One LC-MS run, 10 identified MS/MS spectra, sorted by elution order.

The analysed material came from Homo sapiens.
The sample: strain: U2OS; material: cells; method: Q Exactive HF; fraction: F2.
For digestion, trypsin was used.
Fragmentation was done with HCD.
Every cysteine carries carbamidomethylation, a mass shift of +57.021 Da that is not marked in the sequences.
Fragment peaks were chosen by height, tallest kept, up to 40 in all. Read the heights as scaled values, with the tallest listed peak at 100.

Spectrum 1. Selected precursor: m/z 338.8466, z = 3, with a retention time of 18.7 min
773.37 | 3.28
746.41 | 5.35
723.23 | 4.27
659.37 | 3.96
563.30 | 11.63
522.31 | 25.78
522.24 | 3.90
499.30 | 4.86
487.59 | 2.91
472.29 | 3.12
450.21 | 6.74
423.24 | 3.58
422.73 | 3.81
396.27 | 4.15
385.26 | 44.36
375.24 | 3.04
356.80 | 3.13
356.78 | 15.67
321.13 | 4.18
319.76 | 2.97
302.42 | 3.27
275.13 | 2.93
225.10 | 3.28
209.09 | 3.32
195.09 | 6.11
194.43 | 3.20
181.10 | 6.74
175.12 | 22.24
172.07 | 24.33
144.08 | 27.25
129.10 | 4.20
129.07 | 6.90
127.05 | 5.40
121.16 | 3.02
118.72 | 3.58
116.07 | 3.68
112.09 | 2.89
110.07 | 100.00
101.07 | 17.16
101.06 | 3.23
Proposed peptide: (+43.01)-QPSHHPLR, 0.99
Precursor error: +2.4 ppm; Bonds covered: 6 of 7; Source protein: 5' exonuclease Apollo (DCLRE1B, Q9H816); Protein positions: 388-395
Matched peaks: 110.07 imm(H), 385.26 y3, 144.08 a1, 522.31 y4, 172.07 b1, 175.12 y1, 101.07 imm(Q), 746.41 y6, 659.37 y5, 225.10 int. SH, 275.13 int. HH, 112.09 imm(R-NH3)

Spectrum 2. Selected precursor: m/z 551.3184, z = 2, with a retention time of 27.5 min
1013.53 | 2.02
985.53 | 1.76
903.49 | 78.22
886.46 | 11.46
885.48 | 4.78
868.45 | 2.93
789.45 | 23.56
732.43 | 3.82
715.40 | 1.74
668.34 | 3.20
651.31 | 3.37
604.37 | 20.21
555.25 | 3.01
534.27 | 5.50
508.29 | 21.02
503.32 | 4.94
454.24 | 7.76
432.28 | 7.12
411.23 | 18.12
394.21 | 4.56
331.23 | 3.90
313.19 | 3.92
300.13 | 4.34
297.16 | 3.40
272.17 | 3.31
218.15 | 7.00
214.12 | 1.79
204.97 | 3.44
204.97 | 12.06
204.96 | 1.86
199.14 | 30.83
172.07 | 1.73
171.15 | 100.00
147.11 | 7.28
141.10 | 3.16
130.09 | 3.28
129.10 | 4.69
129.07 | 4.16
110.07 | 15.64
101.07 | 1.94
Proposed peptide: VVNGQTATIAK, 0.99
Precursor error: +3.0 ppm; Bonds covered: 9 of 10; Source protein: PHD finger protein 21A (PHF21A, Q96BD5); Protein positions: 286-296
Matched peaks: 171.15 a2, 903.49 y9, 199.14 b2, 789.45 y8, 604.37 y6, 886.46 y9-NH3, 147.11 y1, 432.28 y4, 218.15 y2, 503.32 y5, 885.48 y9-H2O, 129.10 y1-H2O, 300.13 int. NGQ, 313.19 b3, 331.23 y3, 732.43 y7, 130.09 y1-NH3, 101.07 imm(Q), 214.12 int. VN, 985.53 y10-NH3, 715.40 y7-NH3, 172.07 int. NG

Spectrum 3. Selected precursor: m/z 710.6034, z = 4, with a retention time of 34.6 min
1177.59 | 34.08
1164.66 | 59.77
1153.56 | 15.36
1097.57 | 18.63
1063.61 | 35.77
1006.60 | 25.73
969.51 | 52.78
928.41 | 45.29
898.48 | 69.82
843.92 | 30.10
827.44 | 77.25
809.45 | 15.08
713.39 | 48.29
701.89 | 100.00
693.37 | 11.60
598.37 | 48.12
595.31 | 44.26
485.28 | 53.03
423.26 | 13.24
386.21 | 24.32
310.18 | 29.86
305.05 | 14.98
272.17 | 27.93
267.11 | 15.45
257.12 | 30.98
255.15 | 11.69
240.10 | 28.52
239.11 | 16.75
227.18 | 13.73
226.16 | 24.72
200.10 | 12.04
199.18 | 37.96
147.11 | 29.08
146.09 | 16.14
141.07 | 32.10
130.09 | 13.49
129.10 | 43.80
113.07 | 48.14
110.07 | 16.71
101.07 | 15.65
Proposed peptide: (+43.01)-PSGQTEREPKPGPSHNQAANDIVNPR, 0.90
Precursor error: +3.1 ppm; Bonds covered: 12 of 25; Source protein: E3 ubiquitin-protein ligase RNF216 (RNF216, Q9NWF9); Protein positions: 91-116
Matched peaks: 827.44 y7, 898.48 y8, 485.28 y4, 969.51 y9, 713.39 y6, 113.07 a1, 598.37 y5, 928.41 b8, 141.07 b1, 257.12 a3, 843.92 y16++, 272.17 y2, 226.16 int. PK, 386.21 y3, 1097.57 y10, 110.07 imm(H), 101.07 imm(Q), 267.11 b3-H2O, 1153.56 b10, 200.10 a2, 255.15 y2-NH3

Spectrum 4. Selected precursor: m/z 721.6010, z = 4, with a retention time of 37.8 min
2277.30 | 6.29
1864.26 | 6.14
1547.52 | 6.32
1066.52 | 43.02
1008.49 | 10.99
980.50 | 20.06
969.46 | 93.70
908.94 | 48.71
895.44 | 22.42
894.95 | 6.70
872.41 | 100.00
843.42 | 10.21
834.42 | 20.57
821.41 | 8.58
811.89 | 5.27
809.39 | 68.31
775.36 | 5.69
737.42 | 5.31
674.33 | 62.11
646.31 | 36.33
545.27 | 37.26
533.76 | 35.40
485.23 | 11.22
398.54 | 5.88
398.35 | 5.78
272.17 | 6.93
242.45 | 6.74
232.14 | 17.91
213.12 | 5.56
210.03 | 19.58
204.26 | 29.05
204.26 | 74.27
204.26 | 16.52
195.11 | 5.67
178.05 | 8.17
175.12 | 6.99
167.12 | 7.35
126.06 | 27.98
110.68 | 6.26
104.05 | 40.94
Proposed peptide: SPRPQQDPARPQEPTMPPPETPSEGR selected as M+1, 0.90
Bonds covered: 10 of 25; Source protein: Protein PML (PML, P29590); Protein positions: 8-33
Matched peaks: 872.41 y8, 969.46 y9, 809.39 b7, 908.94 b16++, 1066.52 y10, 104.05 imm(M), 545.27 y5, 646.31 y6, 533.76 y10++, 834.42 b15-H2O++, 232.14 y2, 485.23 y9++, 843.42 b15++, 167.12 int. PP-CO, 175.12 y1, 775.36 y7, 195.11 int. PP

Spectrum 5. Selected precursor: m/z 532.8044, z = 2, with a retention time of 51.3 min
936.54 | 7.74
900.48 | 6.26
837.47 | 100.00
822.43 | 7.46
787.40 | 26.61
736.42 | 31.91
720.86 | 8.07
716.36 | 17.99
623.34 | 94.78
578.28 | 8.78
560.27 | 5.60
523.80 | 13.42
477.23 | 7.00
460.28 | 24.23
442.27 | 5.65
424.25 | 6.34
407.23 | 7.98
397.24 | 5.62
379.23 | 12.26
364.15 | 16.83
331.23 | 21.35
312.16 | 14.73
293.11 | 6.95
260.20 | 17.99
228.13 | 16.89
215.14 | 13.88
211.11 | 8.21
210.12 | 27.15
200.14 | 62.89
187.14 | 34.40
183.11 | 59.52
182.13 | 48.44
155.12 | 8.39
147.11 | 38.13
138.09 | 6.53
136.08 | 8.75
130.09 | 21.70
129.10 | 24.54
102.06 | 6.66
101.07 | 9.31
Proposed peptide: QVTLYEALK, 0.99
Precursor error: +2.7 ppm; Bonds covered: 8 of 8; Source protein: DNA endonuclease RBBP8 (RBBP8, Q99708); Protein positions: 518-526
Matched peaks: 837.47 y7, 623.34 y5, 200.14 a2, 147.11 y1, 187.14 int. TL-CO, 736.42 y6, 210.12 b2-H2O, 787.40 b7-H2O, 129.10 y1-H2O, 460.28 y4, 130.09 y1-NH3, 331.23 y3, 260.20 y2, 716.36 b6-H2O, 228.13 b2, 364.15 int. YEA, 312.16 b3-NH3, 215.14 int. TL, 523.80 precursor-H2O++, 101.07 a1, 136.08 imm(Y), 211.11 b2-NH3, 936.54 y8, 477.23 int. LYEA, 293.11 int. YE, 102.06 imm(E), 424.25 b4-H2O, 900.48 b8-H2O, 442.27 b4

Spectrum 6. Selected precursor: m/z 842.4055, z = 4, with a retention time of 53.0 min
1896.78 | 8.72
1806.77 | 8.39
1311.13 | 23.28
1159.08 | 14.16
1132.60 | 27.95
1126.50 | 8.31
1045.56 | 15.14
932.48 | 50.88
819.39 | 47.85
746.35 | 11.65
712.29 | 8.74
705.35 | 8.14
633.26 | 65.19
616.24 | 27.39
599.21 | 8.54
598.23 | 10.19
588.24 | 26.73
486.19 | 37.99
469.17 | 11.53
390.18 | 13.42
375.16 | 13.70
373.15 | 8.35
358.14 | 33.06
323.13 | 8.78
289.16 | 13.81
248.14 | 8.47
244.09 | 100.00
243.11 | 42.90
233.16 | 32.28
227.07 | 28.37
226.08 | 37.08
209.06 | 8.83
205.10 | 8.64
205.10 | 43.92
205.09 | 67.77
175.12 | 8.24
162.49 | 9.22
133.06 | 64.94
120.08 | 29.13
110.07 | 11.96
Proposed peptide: DQNQFISSEPTALHSSEPQHSLINSTVENR selected as M+1, 0.85
Bonds covered: 13 of 29; Source protein: Zinc finger and BTB domain-containing protein 26 (ZBTB26, Q9HCK0); Protein positions: 199-228
Matched peaks: 244.09 b2, 633.26 b5, 932.48 y8, 819.39 y7, 243.11 int. QN, 486.19 b4, 226.08 b2-H2O, 358.14 b3, 120.08 imm(F), 227.07 b2-NH3, 1132.60 y10, 616.24 b5-NH3, 1045.56 y9, 1159.08 y21++, 289.16 y2, 390.18 int. NQF, 110.07 imm(H), 746.35 b6, 469.17 b4-NH3, 175.12 y1, 705.35 y6

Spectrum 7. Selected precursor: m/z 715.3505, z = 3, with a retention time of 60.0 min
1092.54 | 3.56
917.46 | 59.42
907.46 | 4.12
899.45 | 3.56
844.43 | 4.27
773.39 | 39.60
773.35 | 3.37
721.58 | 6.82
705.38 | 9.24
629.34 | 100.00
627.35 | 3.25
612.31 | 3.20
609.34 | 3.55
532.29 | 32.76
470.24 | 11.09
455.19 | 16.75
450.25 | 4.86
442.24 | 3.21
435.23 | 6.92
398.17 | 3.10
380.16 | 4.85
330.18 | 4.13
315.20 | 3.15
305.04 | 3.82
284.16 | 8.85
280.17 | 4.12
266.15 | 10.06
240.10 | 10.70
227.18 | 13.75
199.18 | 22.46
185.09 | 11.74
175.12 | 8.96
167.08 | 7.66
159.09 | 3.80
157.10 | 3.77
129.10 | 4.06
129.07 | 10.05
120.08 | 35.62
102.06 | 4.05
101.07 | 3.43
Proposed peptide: LLPSVWSESEDGAGSPPPYR, 0.90
Precursor error: +3.5 ppm; Bonds covered: 7 of 19; Source protein: Methyl-CpG-binding domain protein 1 (MBD1, Q9UIS9); Protein positions: 385-404
Matched peaks: 629.34 y5, 773.39 y7, 532.29 y4, 199.18 a2, 227.18 b2, 185.09 int. PS, 470.24 int. PSVW, 266.15 int. PSV-H2O, 129.07 int. GA, 175.12 y1, 284.16 int. PSV, 167.08 int. PS-H2O, 435.23 y3, 844.43 y8, 102.06 imm(E), 159.09 imm(W), 157.10 int. PS-CO, 101.07 int. GA-CO, 612.31 y5-NH3

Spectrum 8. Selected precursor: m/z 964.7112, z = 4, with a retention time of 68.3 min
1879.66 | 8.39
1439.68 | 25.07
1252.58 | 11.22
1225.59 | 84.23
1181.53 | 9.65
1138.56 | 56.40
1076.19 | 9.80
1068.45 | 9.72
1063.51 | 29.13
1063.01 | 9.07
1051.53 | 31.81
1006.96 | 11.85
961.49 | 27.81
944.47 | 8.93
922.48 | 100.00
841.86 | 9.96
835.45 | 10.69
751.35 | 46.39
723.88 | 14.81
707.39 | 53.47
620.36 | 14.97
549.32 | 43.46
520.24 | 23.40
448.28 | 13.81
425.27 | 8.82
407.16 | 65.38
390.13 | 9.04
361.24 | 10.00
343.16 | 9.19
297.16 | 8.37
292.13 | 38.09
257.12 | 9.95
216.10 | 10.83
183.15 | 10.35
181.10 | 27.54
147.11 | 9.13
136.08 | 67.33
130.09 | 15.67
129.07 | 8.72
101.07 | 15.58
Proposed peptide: RQDWSEHEIAMETSPTIIYQDVSSESQSATSTIK selected as M+1, 0.90
Bonds covered: 16 of 33; Source protein: BRCA2-interacting transcriptional repressor EMSY (EMSY, Q7Z589); Protein positions: 744-777
Matched peaks: 922.48 y9, 1225.59 y12, 136.08 imm(Y), 407.16 int. YQD, 1138.56 y11, 707.39 y7, 549.32 y5, 292.13 int. YQ, 1051.53 y10, 1063.51 b18++ 13C, 1439.68 y14, 520.24 int. IYQD, 130.09 y1-NH3, 101.07 imm(Q), 620.36 y6, 448.28 y4, 1252.58 b10, 216.10 int. SQ, 835.45 y8, 361.24 y3, 841.86 b14-H2O++, 1068.45 b8, 1181.53 b9, 343.16 int. QDV, 147.11 y1, 1063.01 b18++, 425.27 int. PTII

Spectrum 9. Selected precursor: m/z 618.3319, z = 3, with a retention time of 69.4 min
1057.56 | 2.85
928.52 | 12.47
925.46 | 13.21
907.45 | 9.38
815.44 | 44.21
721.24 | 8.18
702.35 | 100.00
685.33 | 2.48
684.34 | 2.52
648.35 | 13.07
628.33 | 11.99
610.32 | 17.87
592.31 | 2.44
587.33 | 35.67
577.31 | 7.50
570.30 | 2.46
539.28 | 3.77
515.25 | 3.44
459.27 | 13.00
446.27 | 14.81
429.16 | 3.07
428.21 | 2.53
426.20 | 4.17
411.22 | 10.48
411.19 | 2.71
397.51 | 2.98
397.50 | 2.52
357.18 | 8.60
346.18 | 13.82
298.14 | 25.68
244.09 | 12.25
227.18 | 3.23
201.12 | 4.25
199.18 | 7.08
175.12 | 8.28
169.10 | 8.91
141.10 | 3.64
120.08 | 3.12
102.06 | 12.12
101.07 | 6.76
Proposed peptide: QDLASLPAELIN(+0.98)QIGNR, 0.95
Precursor error: +2.6 ppm; Bonds covered: 13 of 16; Source protein: Nucleus accumbens-associated protein 1 (NACC1, Q96RE7); Protein positions: 338-354
Matched peaks: 702.35 y6, 815.44 y7, 587.33 y5, 298.14 int. PAE, 610.32 b6-H2O, 346.18 y3, 925.46 b9, 459.27 y4, 928.52 y8, 244.09 b2, 102.06 imm(E), 628.33 b6, 411.22 int. LPAE, 907.45 b9-H2O, 169.10 int. PA, 357.18 b3, 175.12 y1, 199.18 int. LI-CO, 101.07 a1, 201.12 int. SL, 141.10 int. PA-CO, 515.25 b5, 227.18 int. LI, 1057.56 y9, 411.19 b4-NH3, 428.21 b4, 685.33 y6-NH3, 570.30 y5-NH3

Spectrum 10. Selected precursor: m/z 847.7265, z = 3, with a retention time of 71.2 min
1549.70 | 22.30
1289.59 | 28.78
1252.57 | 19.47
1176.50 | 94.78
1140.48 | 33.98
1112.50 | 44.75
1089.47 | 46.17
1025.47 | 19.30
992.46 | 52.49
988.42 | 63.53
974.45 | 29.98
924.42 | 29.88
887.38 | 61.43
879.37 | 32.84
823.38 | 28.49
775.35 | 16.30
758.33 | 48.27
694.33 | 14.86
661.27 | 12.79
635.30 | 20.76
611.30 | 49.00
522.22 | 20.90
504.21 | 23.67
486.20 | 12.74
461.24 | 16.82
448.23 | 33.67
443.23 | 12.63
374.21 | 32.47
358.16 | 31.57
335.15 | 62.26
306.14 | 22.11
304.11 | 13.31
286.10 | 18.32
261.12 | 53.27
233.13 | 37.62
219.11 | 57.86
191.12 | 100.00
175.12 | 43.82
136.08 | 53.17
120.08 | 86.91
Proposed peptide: AFSSEIEDLPYLSTTEM(+15.99)YLCR, 0.99
Precursor error: +4.9 ppm; Bonds covered: 16 of 20; Source protein: Male-specific lethal 1 homolog (MSL1, Q68DK7); Protein positions: 415-435
Matched peaks: 191.12 a2, 1176.50 y9, 120.08 imm(F), 988.42 y7, 335.15 y2, 887.38 y6, 219.11 b2, 261.12 int. PY, 136.08 imm(Y), 992.46 b9, 611.30 y4, 758.33 y5, 1089.47 y8, 1112.50 y9-CH4SO, 175.12 y1, 233.13 int. PY-CO, 448.23 y3, 879.37 b8, 374.21 int. LPY, 358.16 int. IED, 974.45 b9-H2O, 924.42 y7-CH4SO, 1289.59 y10, 823.38 y13-NH3++, 504.21 b5-H2O, 1549.70 y12, 306.14 b3, 522.22 b5, 635.30 b6, 1252.57 b11, 1025.47 y8-CH4SO, 286.10 int. SSE-H2O, 461.24 int. PYLS, 775.35 y12++, 694.33 y5-CH4SO, 304.11 int. SSE, 486.20 y7-NH3++